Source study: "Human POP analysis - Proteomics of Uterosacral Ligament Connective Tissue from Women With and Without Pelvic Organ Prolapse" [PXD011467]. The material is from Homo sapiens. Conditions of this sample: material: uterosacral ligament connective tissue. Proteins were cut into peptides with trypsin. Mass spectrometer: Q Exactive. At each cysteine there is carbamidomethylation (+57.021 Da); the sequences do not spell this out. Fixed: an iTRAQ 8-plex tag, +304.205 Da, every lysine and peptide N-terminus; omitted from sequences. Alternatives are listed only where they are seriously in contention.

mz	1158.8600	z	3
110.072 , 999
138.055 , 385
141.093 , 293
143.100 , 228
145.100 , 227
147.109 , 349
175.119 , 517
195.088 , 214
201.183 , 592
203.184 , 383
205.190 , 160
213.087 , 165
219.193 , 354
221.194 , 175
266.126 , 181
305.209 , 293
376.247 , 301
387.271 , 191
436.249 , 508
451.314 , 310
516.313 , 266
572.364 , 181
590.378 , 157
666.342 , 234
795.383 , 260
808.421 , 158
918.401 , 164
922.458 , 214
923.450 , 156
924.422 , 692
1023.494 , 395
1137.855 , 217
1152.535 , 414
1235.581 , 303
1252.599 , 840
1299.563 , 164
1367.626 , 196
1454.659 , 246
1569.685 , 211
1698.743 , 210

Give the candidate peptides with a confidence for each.
MTEEEVEM(+15.99)LVAGHEDSN(+0.98)GCINYEELVR, 0.98

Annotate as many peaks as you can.
imm. H 110.072; y_1+ 175.119; int(GH) 195.088; int(AGH) 266.126; whole tag 305.209; y_3+ 387.271; b_1+ 436.249; y_4+ 516.313; b_3+ 666.342; b_4+ 795.383; y_6+ 808.421; y_15++ 918.401; y_7+ 922.458; b_5+ 924.422; b_6+ 1023.494; b_7+ 1152.535; y_10-NH3+ 1235.581; y_10+ 1252.599; b_8+ 1299.563; y_11+ 1367.626; y_12+ 1454.659; y_13+ 1569.685; y_14+ 1698.743

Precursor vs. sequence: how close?
A theoretical m/z of 1158.8599 puts the error at +0.1 ppm.

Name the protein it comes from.
Isoform Smooth muscle of Myosin light polypeptide 6 (MYL6, P60660-2), residues 120 to 146.

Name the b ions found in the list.
b1, b3, b4, b5, b6, b7 and b8.

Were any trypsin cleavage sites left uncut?
Zero missed sites.